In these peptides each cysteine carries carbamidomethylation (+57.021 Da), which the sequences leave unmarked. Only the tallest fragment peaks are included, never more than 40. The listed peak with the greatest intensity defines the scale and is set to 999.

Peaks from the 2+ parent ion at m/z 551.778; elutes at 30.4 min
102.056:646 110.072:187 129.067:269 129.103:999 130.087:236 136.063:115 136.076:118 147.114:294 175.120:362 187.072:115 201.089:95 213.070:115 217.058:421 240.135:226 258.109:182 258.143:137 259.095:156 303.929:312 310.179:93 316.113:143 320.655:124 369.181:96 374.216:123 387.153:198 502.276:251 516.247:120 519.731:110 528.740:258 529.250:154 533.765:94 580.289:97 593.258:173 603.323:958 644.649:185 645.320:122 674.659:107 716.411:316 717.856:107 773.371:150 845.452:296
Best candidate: AGEEITQAQR (99%)
Modifications: none
Matched intensity: 40%
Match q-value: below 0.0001
Organism: Mus musculus
Neutral mass: 1101.541 Da
Order not shown by the fragments: A1-G2, A8-Q9
Labelled peaks:
- 102.056: Imm-E
- 129.067: b2
- 175.120: y1
- 258.109: b3
- 316.113: int(GEE)
- 374.216: y3
- 387.153: b4
- 502.276: y4
- 603.323: y5
- 716.411: y6
- 845.452: y7

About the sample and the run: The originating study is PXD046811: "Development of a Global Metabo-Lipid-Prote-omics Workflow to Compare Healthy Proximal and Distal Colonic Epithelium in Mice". The material is from Mus musculus. Conditions of this sample: genotype: wild type; health: healthy. Enzyme used for proteolysis: trypsin. Instrument: Q Exactive HF-X; fragmentation: HCD.